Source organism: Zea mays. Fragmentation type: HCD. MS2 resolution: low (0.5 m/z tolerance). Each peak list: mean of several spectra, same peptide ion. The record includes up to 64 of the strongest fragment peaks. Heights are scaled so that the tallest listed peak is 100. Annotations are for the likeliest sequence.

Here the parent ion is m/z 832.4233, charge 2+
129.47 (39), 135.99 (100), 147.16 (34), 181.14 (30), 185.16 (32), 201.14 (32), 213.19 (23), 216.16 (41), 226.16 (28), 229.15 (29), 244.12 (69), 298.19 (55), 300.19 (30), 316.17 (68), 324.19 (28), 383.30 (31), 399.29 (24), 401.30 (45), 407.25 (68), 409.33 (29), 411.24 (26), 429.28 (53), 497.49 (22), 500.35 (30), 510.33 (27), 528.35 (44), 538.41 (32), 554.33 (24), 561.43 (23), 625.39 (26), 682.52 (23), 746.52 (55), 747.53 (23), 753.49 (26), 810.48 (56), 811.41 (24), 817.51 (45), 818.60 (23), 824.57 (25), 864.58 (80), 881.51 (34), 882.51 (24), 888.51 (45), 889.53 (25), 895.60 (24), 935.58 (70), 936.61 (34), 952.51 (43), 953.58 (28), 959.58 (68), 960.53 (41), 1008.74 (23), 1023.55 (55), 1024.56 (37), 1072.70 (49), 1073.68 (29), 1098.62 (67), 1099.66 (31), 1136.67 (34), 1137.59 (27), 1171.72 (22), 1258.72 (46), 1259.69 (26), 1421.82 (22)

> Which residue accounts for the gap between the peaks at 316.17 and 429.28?
Gap of 113.11 observed, consistent with residue mass 113.08 for leucine or isoleucine (L/I).

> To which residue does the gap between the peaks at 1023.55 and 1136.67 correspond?
Delta = 113.12; match: leucine or isoleucine (L/I) (residue mass 113.08).

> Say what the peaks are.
[(147.16, "y1"), (407.25, "y3"), (554.33, "y4"), (625.39, "y5"), (753.49, "y6"), (810.48, "y7"), (881.51, "y8"), (952.51, "y9"), (1023.55, "y10"), (1136.67, "y11"), (201.14, "b2"), (316.17, "b3"), (429.28, "b4"), (528.35, "b5"), (298.19, "b3-H2O"), (411.24, "b4-H2O"), (510.33, "b5-H2O"), (500.35, "a5"), (811.41, "y7 M+1"), (882.51, "y8 M+1"), (953.58, "y9 M+1"), (1024.56, "y10 M+1"), (1137.59, "y11 M+1")]

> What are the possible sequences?
EADIVIAAAGQAM[+15.9949]M[+15.9949]IK
Est. probability: 99%

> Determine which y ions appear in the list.
y1, y3, y4, y5, y6, y7, y8, y9, y10 and y11.

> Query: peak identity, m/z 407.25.
Assignment for m/z 407.25: y3, i.e. the last 3 residues (MIK), charge 1+.

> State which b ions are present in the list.
b2, b3, b4 and b5.